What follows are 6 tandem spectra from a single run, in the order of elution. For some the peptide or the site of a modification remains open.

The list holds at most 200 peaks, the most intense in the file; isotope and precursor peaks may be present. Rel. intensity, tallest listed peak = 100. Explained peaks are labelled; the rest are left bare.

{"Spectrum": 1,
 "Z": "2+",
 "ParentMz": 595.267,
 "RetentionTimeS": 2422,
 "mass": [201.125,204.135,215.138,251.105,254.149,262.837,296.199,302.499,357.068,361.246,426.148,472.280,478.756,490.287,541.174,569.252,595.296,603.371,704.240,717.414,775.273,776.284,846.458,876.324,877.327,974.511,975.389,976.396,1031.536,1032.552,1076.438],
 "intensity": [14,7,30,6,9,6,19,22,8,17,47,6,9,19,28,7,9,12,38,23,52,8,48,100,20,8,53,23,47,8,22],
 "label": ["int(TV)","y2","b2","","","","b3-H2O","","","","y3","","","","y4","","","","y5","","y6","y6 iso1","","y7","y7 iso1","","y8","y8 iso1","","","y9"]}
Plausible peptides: {"LTVTAYDC(cys)GK": 0.90}
Species: Homo sapiens

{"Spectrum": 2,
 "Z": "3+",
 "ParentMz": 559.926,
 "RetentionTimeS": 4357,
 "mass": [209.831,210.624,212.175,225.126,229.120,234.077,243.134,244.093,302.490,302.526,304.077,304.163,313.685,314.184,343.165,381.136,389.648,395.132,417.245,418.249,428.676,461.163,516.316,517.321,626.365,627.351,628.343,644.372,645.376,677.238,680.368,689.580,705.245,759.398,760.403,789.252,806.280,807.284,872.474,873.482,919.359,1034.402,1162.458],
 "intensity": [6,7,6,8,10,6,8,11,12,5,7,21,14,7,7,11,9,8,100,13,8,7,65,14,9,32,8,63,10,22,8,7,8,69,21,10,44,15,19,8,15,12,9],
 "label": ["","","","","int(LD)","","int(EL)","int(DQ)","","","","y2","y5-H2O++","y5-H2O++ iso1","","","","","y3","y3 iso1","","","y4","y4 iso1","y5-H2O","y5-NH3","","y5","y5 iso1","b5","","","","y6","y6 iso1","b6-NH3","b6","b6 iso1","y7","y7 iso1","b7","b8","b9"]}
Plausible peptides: {"TPC(cys)QQELDQVLER": 0.80}

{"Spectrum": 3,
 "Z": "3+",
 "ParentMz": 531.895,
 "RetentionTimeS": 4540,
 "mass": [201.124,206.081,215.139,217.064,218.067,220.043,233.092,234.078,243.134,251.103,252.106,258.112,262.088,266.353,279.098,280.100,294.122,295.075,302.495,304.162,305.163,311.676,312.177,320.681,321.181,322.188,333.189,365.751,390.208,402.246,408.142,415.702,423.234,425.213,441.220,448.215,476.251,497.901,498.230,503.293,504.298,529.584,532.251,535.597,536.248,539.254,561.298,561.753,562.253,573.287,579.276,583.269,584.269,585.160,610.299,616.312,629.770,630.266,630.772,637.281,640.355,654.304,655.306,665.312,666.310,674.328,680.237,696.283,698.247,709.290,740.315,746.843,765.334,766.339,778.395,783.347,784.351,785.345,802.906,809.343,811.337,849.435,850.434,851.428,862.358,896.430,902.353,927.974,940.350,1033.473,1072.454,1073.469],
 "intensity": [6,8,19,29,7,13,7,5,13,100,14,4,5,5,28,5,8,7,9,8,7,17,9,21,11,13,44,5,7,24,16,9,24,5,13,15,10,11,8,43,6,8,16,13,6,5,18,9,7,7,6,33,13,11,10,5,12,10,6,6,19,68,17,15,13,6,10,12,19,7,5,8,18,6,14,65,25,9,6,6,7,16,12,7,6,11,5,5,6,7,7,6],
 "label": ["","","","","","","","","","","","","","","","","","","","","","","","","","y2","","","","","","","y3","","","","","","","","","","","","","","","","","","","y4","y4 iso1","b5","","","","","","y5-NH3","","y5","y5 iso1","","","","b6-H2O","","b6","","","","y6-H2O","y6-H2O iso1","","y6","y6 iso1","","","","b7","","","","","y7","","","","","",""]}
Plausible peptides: {"C(cys)STSSLLEAC(cam)TFR": 0.80}

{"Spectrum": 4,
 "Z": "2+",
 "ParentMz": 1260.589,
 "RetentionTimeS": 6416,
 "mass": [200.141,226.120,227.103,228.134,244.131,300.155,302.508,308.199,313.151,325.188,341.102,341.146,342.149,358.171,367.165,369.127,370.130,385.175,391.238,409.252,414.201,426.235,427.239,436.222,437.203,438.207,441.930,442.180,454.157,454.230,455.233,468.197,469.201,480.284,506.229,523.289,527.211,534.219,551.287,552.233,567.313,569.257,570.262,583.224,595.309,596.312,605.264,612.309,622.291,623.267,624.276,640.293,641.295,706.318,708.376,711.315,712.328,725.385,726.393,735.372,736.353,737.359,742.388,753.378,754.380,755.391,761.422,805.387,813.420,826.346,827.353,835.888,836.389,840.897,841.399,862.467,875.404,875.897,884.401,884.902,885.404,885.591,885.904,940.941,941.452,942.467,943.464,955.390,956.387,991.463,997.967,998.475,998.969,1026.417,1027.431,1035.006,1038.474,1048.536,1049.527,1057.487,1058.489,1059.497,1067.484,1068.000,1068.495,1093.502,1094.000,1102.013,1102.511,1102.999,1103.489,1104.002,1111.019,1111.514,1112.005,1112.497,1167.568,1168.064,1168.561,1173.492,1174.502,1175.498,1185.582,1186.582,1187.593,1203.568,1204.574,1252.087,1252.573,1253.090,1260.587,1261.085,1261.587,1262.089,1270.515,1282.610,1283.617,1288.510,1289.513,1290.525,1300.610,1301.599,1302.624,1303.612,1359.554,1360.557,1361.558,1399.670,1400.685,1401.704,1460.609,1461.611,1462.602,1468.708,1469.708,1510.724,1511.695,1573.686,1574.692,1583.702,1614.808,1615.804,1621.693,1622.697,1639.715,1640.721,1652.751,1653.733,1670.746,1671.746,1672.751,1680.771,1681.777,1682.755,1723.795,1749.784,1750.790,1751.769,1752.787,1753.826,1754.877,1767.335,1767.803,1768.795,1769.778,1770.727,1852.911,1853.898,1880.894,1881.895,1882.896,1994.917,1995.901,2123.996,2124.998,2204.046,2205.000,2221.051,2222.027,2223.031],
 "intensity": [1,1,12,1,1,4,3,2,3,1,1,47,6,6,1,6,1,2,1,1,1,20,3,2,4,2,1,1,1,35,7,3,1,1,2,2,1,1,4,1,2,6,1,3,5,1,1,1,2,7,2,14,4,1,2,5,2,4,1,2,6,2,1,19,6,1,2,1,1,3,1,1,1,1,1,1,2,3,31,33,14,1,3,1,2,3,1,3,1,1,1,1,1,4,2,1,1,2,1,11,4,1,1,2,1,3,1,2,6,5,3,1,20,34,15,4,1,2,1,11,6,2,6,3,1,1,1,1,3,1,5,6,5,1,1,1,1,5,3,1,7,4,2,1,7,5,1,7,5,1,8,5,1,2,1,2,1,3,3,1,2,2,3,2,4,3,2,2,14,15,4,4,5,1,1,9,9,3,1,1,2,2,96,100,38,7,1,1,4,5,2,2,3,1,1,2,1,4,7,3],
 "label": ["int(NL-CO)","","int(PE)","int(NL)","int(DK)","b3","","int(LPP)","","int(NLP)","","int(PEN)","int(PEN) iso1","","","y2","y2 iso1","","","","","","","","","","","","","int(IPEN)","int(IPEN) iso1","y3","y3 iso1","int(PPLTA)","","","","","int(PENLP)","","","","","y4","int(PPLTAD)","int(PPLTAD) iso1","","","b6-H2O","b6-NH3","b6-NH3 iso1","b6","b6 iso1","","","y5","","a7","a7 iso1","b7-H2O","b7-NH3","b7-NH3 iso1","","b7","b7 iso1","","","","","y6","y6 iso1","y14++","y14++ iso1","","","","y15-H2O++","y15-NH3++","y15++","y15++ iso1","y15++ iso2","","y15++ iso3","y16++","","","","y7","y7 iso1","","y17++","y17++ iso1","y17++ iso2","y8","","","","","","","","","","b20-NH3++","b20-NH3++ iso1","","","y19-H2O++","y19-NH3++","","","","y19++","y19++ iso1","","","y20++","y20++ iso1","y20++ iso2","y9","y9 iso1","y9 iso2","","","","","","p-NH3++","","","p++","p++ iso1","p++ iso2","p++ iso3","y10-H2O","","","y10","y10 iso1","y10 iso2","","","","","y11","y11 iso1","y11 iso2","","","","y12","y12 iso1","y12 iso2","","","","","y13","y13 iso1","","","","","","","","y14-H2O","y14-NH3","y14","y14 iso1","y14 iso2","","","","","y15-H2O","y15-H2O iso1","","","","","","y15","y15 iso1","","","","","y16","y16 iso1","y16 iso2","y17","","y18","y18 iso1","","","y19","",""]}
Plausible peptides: {"DAIPENLPPLTADFAEDKDVC(cys)K": 0.90}
Species: Bos taurus

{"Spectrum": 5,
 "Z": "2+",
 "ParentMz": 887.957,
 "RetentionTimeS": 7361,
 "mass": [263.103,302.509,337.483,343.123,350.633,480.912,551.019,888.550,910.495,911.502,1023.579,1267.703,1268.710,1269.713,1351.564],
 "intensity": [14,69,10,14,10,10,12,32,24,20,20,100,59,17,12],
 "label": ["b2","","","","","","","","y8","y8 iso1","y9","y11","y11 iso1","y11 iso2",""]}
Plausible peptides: {"FDSSAPFLSSTTVLFR": 0.90}
Species: Homo sapiens

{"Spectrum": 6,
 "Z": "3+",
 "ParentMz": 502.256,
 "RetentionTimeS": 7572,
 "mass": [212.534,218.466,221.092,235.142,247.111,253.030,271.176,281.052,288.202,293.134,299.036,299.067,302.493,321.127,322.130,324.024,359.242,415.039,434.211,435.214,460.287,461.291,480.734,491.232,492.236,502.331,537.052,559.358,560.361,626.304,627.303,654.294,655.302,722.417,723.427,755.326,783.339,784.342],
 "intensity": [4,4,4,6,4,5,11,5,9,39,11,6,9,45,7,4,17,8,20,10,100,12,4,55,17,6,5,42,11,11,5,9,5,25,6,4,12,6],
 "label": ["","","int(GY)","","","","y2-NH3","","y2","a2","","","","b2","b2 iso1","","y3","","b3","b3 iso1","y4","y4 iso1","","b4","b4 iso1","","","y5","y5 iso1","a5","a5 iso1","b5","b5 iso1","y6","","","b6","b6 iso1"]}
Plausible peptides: {"(+26)-MYLGYEYVTAIR": 0.90}
Species: Homo sapiens

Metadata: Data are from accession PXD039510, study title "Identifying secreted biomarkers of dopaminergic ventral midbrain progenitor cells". This sample is of Homo sapiens origin. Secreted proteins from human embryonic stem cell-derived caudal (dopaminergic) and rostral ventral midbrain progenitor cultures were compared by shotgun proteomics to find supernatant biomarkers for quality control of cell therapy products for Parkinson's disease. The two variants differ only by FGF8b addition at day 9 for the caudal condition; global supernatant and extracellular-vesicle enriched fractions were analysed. Conditions of this sample: method: label-free LC-MS/MS, Q Exactive HF-X. The protease here was trypsin. Spectra were acquired by HCD fragmentation.